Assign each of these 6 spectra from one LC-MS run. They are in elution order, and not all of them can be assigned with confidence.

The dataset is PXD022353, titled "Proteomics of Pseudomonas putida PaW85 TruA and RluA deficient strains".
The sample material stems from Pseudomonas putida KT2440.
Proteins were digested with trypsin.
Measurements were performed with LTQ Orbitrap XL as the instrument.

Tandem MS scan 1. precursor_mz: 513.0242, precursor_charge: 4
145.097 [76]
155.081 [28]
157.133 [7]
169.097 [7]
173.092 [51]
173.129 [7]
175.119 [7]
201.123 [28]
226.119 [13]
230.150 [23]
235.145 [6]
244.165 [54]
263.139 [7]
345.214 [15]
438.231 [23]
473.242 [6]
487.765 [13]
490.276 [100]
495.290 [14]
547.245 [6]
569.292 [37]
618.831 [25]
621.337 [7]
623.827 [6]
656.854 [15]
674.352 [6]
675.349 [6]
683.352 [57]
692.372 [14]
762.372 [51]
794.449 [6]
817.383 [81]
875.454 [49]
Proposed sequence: GKVIGNFSSLTKPDDPAFR - fairly confident, 90%
Ion assignments: 169.097 b2-NH3; 175.119 y1; 473.242 y8++; 490.276 y4; 623.827 y11++; 817.383 y7

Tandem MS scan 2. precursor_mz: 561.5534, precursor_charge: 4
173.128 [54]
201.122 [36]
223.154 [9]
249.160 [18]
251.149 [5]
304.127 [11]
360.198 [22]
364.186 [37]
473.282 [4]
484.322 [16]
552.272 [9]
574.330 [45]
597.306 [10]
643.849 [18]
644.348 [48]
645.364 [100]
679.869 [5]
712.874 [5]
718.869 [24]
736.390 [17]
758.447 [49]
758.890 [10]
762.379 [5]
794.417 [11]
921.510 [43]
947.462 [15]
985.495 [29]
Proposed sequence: HIDVSLALSLHAPNDELRNK via the M+1 peak - leaning, 80%
Ion assignments: 223.154 a2; 251.149 b2; 552.272 b5; 597.306 y10++; 736.390 b7; 985.495 y8

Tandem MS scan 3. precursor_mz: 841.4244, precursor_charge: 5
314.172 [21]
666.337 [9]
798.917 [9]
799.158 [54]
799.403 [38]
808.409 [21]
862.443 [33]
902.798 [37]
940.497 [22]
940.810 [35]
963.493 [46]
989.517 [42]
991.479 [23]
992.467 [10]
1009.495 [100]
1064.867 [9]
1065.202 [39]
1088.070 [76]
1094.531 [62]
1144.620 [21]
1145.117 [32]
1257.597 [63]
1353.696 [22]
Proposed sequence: NIAMHVAASNPEFLDSSEISAEAIEREKNVFLQLNADK via the M+2 peak - tentative, 60%
Ion assignments: 314.172 internal EAI; 666.337 b6; 808.409 b8; 902.798 y24+++; 940.497 y25+++; 989.517 y26+++; 991.479 b10-H2O; 992.467 b10-NH3; 1009.495 b10; 1064.867 y28+++; 1065.202 y28+++ M+1; 1088.070 y19++; 1144.620 y20++; 1145.117 y20++ M+1; 1353.696 y24++

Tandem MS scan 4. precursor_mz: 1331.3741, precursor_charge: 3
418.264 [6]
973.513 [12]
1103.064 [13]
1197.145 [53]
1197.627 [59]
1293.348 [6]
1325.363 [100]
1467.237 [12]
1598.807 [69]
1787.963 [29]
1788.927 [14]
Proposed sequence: DALIRDKISTGNWQPHLGN[Deamidated]SPSLFVNAATWGLLLTGK - doubtful, 30%; DALIRDKISTGNWQPHLGNSPSLFVNAATWGLLLTGK via the M+1 peak - doubtful, 10%; DALIRDKISTGNWQPHLGNSPSLFVN[Deamidated]AATWGLLLTGK - doubtful, 5%
Ion assignments for the first candidate: 418.264 y4; 973.513 b17++; 1103.064 b20++; 1197.627 y23++; 1325.363 p-H2O+++; 1467.237 b27++; 1598.807 b14; 1787.963 y17

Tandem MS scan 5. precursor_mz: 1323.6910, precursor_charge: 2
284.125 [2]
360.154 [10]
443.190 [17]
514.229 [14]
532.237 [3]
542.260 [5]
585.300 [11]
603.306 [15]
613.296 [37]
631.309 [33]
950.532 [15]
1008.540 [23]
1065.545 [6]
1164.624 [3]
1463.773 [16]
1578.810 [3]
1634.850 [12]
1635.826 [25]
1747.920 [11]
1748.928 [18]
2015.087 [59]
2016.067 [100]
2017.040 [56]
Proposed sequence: APDFTVPAVLGN[Deamidated]GEIVDSFNLASAIK - fairly confident, 90%
Ion assignments: 284.125 b3; 360.154 internal PDF; 514.229 b5-H2O; 532.237 b5; 613.296 b6-H2O; 631.309 b6; 950.532 y9; 1008.540 y20++; 1065.545 y10; 1164.624 y11; 1463.773 y14; 1578.810 y15; 1635.826 y16; 1748.928 y17; 2016.067 y20

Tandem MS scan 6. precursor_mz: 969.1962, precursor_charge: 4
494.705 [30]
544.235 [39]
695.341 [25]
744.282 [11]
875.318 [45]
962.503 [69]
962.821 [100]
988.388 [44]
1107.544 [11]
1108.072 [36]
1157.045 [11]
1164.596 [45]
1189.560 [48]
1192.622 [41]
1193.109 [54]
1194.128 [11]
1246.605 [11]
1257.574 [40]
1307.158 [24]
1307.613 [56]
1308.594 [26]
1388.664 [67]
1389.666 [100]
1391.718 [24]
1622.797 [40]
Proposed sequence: QAGADDADMLVAVTNSDETNMVAC[Carbamidomethyl]QVAYSLFHTPTK via the M+3 peak - tentative, 55%
Ion assignments: 744.282 b8; 875.318 b9; 988.388 b10; 1164.596 y10; 1257.574 b13; 1307.613 y23++; 1391.718 y12; 1622.797 y14